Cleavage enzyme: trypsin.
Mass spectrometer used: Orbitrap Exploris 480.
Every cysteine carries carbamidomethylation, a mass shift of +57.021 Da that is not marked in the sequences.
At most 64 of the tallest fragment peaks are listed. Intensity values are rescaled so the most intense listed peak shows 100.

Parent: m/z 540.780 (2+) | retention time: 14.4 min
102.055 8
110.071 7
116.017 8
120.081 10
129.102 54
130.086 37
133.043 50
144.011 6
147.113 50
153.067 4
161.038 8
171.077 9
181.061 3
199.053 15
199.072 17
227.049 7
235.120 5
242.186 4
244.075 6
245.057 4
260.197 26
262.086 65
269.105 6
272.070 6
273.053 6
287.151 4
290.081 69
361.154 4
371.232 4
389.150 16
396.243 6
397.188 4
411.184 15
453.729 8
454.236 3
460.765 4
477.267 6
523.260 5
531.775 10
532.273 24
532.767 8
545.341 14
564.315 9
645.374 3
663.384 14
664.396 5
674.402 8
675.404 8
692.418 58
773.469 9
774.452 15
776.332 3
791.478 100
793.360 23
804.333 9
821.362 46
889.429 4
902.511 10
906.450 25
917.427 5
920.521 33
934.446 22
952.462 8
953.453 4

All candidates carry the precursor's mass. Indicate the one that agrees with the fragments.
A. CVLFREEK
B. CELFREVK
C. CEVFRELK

The peptide is CEVFRELK (C). The counts of b and y ions that match are 4 for A, 7 for B and 12 for C.

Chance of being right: 0.99
Annotated peaks: {"147.11": "y1", "260.20": "y2", "545.34": "y4", "791.48": "y6", "396.24": "y6^2", "920.52": "y7", "460.77": "y7^2", "290.08": "b2", "389.15": "b3", "821.36": "b6", "411.18": "b6^2", "934.45": "b7", "129.10": "y1-18", "130.09": "y1-17", "242.19": "y2-18", "371.23": "y3-18", "674.40": "y5-18", "773.47": "y6-18", "774.45": "y6-17", "902.51": "y7-18", "272.07": "b2-18", "804.33": "b6-17", "917.43": "b7-17", "133.04": "a1", "262.09": "a2", "361.15": "a3", "906.45": "a7", "531.78": "prec-18^2", "102.06": "imm(E)", "120.08": "imm(F)"}